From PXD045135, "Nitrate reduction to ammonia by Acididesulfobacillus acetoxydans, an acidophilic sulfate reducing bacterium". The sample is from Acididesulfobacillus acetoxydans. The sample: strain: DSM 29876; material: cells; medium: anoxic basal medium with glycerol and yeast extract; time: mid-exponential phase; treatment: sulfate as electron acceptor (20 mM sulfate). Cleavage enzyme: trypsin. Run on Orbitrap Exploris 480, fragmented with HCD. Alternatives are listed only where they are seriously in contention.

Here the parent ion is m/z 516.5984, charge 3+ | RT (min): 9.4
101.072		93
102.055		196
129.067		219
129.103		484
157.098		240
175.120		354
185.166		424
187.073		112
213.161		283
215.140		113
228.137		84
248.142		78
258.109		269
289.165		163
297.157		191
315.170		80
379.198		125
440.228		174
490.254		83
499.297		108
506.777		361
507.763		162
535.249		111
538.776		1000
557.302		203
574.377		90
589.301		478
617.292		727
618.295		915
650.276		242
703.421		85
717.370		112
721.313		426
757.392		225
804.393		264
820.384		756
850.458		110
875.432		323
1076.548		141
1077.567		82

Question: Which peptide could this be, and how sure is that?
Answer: AGEITPEM[+15.9949]ETVAKR
Match probability: 99%

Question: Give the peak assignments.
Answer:
175.120 → y(1)
574.377 → y(5)
703.421 → y(6)
850.458 → y(7)
490.254 → y(8)^2+
1076.548 → y(9)
538.776 → y(9)^2+
589.301 → y(10)^2+
129.067 → b(2)
258.109 → b(3)
506.777 → y(9)-CH4SO^2+
557.302 → y(10)-CH4SO^2+
101.072 → a(2)
102.055 → immonium E
Probably mixed in: LVVADSDSAR (2+, m/z 516.77): b(2) 213.161, y(5) 535.249, y(6) 650.276, y(7) 721.313, y(8) 820.384